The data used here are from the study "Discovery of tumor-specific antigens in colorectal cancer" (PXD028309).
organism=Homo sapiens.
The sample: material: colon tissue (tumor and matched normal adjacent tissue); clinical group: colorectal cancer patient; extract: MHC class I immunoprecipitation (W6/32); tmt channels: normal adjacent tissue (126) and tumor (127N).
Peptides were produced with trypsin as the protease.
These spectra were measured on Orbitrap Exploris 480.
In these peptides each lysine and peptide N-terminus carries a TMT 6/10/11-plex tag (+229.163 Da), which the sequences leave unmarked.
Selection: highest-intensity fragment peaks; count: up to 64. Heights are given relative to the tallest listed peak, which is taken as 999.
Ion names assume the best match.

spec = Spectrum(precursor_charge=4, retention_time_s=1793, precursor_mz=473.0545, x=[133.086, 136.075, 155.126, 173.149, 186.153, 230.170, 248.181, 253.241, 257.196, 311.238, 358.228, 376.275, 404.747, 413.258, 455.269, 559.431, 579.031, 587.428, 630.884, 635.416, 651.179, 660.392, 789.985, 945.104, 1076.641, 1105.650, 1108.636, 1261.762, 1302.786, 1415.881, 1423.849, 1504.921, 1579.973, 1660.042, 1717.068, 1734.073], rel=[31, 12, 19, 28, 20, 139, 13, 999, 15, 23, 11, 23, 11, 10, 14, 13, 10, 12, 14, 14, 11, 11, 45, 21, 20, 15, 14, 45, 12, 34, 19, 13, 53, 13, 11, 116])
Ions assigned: y1 +K at 376.28; y9 at 1302.79; b1 +K at 587.43; a1 at 559.43; p(2+) at 945.10; cleaved tag at 230.17
Ranked matches:
- KAASGEGKPK - 60%
Precursor neutral mass: 1888.189 Da